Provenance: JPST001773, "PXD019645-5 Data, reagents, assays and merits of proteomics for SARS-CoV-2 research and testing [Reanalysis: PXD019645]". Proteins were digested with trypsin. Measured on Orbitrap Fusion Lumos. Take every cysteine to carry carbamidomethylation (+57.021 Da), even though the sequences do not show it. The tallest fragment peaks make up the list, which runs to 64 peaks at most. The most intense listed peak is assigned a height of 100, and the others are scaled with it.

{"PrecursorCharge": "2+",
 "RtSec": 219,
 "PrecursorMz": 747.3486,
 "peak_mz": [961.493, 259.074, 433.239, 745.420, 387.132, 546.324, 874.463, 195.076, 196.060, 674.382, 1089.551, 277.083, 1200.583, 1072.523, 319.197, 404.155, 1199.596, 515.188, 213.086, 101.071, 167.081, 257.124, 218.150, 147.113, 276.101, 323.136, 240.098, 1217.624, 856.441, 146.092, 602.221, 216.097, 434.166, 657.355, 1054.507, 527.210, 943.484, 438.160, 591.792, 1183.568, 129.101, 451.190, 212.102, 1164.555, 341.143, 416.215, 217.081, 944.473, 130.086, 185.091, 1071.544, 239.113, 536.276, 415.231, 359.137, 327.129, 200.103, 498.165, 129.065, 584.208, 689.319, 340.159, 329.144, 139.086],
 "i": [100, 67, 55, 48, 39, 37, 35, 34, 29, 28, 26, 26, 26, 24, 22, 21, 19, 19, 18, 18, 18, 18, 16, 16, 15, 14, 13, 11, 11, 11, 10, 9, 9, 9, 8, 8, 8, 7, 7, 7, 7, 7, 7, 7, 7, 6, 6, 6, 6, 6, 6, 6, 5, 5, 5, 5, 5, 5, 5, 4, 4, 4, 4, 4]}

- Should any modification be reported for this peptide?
  Reportable modification: yes; oxidation on M2.

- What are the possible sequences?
  1. EM(ox)QQSEAQINTAK: near certain

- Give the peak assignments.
  101.071 (imm(Q)) | 129.101 (y1-H2O+) | 130.086 (y1-NH3+) | 147.113 (y1+) | 200.103 (int(AQ)) | 213.086 (b2-CH4SO+) | 216.097 (int(QS)) | 217.081 (int(SE)) | 218.150 (y2+) | 257.124 (int(QQ)) | 259.074 (b2-H2O+) | 276.101 (int(M(ox)Q)) | 277.083 (b2+) | 319.197 (y3+) | 329.144 (int(EAQ)) | 341.143 (b3-CH4SO+) | 387.132 (b3-H2O+) | 415.231 (y4-H2O+) | 416.215 (y4-NH3+) | 433.239 (y4+) | 515.188 (b4-H2O+) | 536.276 (y10-H2O++) | 546.324 (y5+) | 602.221 (b5-H2O+) | 657.355 (y6-NH3+) | 674.382 (y6+) | 745.420 (y7+) | 874.463 (y8+) | 943.484 (y9-H2O+) | 944.473 (y9-NH3+) | 961.493 (y9+) | 1071.544 (y10-H2O+) | 1072.523 (y10-NH3+) | 1089.551 (y10+) | 1199.596 (y11-H2O+) | 1200.583 (y11-NH3+)

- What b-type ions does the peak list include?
  b2.

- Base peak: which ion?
  mz=961.493; ion=y9+; description=the last 9 residues (SEAQINTAK), charge 1+

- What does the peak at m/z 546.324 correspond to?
  The peak at m/z 546.324 is assigned to y5+, which represents the last 5 residues (INTAK), charge 1+.